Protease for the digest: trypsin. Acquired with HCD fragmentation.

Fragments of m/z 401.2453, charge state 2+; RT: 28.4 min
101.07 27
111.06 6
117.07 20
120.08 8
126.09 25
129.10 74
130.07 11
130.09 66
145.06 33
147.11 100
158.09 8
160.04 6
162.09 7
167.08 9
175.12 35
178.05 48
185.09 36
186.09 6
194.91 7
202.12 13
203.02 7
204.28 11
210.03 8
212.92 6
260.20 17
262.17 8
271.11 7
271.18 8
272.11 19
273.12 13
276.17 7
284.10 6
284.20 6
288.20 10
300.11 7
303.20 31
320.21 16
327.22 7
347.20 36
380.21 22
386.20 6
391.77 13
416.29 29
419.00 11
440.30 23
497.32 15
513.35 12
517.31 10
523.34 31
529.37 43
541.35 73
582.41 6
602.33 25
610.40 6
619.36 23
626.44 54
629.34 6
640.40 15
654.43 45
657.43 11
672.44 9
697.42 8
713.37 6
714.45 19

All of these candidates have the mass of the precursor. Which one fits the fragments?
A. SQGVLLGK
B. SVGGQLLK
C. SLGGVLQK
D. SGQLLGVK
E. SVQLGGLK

Which one? D, SGQLLGVK. The b and y ions that match come to 4 for A, 3 for B, 2 for C, 9 for D and 3 for E.

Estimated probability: 99%
Annotation:
| m/z | ion |
|---|---|
| 101.07 | imm Q |
| 117.07 | a2 |
| 129.10 | y1-H2O |
| 130.09 | y1-NH3 |
| 145.06 | b2 |
| 147.11 | y1 |
| 273.12 | b3 |
| 284.20 | internal-LLG |
| 303.20 | y3 |
| 386.20 | b4 |
| 416.29 | y4 |
| 529.37 | y5 |
| 640.40 | y6-NH3 |
| 657.43 | y6 |
| 697.42 | y7-NH3 |
| 714.45 | y7 |
Looks chimeric with: RGILTLK (2+, m/z 400.77): y2 260.20, b3 327.22, b4 440.30, b5 541.35, b6 654.43